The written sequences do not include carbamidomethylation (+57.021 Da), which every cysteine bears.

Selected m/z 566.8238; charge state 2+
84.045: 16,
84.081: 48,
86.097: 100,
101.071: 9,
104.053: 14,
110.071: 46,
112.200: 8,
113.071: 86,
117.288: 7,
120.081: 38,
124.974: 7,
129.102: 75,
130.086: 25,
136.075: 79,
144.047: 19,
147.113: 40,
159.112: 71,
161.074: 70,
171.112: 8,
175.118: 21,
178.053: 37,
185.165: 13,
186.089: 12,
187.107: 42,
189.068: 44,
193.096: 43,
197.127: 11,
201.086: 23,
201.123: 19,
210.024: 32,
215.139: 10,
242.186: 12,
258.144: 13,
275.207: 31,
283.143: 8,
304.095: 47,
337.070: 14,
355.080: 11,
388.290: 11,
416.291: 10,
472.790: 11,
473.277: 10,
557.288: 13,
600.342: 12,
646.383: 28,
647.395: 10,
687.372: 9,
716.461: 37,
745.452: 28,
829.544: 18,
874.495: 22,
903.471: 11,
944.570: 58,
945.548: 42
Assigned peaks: 147.11 y(1); 275.21 y(2); 388.29 y(3); 716.46 y(6); 829.54 y(7); 944.57 y(8); 472.79 y(8)^2; 189.07 b(2); 304.10 b(3); 129.10 y(1)-18; 130.09 y(1)-17; 161.07 a(2); 84.08 imm K-17; 86.10 imm L/I; 104.05 imm M
Leading candidate: GMDLNTIIKK
ID confidence: 99%
PTMs: none; Elemental formula: C49H89N13O15S; Calculated mass: 1131.6322 Da; Precursor error: +0.8 ppm; Bonds covered: 6 of 9; Species: Bacillus atrophaeus; Precursor neutral mass: 1131.633 Da

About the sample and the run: The sample was obtained from Bacillus atrophaeus ATCC 9372. Conditions of this sample: strain: ATCC 9372; material: spores; extract: SDS-PAGE single band, trypsin digest. The proteins underwent trypsin digestion. The spectra were recorded on Q Exactive HF.